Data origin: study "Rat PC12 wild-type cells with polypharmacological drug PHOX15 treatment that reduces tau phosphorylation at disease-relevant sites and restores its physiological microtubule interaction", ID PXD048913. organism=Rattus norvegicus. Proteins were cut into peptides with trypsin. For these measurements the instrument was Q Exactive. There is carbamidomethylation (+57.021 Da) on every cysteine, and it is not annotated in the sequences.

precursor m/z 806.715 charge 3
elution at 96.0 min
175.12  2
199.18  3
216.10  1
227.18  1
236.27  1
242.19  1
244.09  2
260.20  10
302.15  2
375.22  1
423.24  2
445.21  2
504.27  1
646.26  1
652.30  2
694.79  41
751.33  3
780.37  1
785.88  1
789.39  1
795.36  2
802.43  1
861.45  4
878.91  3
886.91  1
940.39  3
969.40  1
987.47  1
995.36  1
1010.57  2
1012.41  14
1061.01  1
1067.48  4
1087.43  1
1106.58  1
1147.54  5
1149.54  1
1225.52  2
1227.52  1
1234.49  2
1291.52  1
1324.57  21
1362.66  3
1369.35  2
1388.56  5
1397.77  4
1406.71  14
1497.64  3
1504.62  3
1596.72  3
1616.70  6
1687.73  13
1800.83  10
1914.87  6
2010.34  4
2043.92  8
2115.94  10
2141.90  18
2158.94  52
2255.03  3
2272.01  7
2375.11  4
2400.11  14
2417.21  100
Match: [+43.0058]-GYRQDAYDGRDYIALNEDLK (low)
Precursor neutral mass: 2417.123 Da
Fragment annotation: 260.20 [y2 +LK], 375.22 [y3 +D], 504.27 [y4 +E], 802.43 [y7 +ALN], 1406.71 [y12], 1012.41 [b8], 1225.52 [b10 +GR], 1616.70 [b13 +DYI], 1687.73 [b14 +A], 1800.83 [b15 +L], 1914.87 [b16 +N], 2043.92 [b17 +E], 2158.94 [b18 +D], 2272.01 [b19 +L], 242.19 [y2-H2O], 646.26 [b5-NH3], 2141.90 [b18-NH3]